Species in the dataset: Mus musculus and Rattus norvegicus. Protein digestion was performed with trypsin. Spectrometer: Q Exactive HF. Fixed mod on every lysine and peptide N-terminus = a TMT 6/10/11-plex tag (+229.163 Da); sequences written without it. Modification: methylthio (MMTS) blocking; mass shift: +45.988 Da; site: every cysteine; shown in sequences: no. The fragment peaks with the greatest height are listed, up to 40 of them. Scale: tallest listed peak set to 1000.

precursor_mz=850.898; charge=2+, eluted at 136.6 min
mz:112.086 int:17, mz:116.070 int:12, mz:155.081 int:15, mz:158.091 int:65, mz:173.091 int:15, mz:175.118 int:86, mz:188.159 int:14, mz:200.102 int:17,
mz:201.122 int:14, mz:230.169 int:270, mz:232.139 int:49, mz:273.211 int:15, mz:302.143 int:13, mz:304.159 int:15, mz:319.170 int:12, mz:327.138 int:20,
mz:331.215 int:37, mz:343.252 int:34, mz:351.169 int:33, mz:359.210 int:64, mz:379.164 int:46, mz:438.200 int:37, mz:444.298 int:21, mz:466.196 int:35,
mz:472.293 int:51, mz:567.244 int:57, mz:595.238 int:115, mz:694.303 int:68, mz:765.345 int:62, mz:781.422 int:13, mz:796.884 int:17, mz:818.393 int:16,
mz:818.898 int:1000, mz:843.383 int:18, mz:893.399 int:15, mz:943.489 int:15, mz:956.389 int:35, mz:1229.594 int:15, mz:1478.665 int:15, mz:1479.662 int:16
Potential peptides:
#1 CSEVAQLTAGM[+15.9949]SGR (99%)
Mods: oxidation on M11
Explained intensity: 80%
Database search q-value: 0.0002
Precursor neutral mass: 1699.781 Da
Residues the ladder does not order: L7-M11
Fragment matches:
112.086,Imm-R-NH3
158.091,y1-NH3
175.118,y1
230.169,cleaved tag
232.139,y2
302.143,y3-NH3
319.170,y3
351.169,a1
379.164,b1
438.200,a2
466.196,b2
567.244,a3
595.238,b3
694.303,b4
765.345,b5
818.898,precursor-CH4SO++
893.399,b6
943.489,y10-CH4SO